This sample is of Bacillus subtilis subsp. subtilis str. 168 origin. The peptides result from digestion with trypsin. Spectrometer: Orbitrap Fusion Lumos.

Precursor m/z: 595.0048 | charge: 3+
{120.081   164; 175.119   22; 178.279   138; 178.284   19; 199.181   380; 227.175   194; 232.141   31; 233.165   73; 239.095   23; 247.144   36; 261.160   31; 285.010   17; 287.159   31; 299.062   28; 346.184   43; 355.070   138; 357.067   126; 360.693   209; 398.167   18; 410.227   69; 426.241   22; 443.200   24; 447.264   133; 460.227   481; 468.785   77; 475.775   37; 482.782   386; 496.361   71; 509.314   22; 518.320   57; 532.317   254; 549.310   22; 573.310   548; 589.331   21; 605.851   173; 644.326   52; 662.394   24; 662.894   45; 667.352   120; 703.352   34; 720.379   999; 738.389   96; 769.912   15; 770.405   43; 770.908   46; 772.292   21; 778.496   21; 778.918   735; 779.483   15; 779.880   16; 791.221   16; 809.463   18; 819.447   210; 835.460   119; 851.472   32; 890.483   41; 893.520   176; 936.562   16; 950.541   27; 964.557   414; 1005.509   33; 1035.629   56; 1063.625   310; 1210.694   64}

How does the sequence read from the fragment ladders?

The precursor at m/z 595.0048 with charge 3+ has a neutral mass of 1781.993 Da.

y fragments, read from the C-terminus, starting with one water and one proton (19.018):
y1 175.119: +156.101 = R
y2 232.141: +57.022 = G
y3 346.184: +114.043 = N
y4 460.227: +114.043 = N
y5 573.310: +113.083 = L/I
y6 720.379: +147.069 = F
y7 819.447: +99.068 = V
y8 890.483: +71.036 = A
y9 1005.509: +115.026 = D
Between the last y ion and the whole peptide (MH+): 777.49 = unidentified residues

For the b series, read from the N-terminus and start from a proton (1.007):
b2 227.175: +226.168 = perhaps L/I + L/I
b4 496.361: +269.186 = a gap that could be L/I + R
b 778.496: +282.135 = unidentified residues
b 893.520: +115.024 = D
b 964.557: +71.037 = A
b 1063.625: +99.068 = V
b 1210.694: +147.069 = F

Result: {226.168}{269.186}{282.135}DAVFLNNGR, incomplete where a mass is shown. L = Leu or Ile.

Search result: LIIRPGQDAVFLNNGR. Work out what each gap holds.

226.168: LI, 226.168 by calculation
269.186: IR, 269.185 by calculation
282.135: PGQ, 282.133 by calculation
The whole peptide comes to 1781.990 Da, against 1781.993 measured.

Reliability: secure
Fragment assignments:
120.08: immonium F
175.12: y1
199.18: a2
227.18: b2
232.14: y2
233.17: int. FL-CO
247.14: int. VF
261.16: int. FL
287.16: y5^2
346.18: y3
360.69: y6^2
398.17: int. PGQD
410.23: y7^2
443.20: y4-NH3
447.26: b8^2
460.23: y4
482.78: b9^2
496.36: b4
532.32: b10^2
573.31: y5
589.33: precursor-NH3^3
605.85: b11^2
644.33: y12^2
662.39: b12^2
703.35: y6-NH3
720.38: y6
769.91: y14-H2O^2
770.41: y14-NH3^2
770.91: y14-NH3^2 13C
778.50: b7
778.92: y14^2
819.45: y7
835.46: y15^2
890.48: y8
893.52: b8
936.56: a9
964.56: b9
1005.51: y9
1035.63: a10
1063.63: b10
1210.69: b11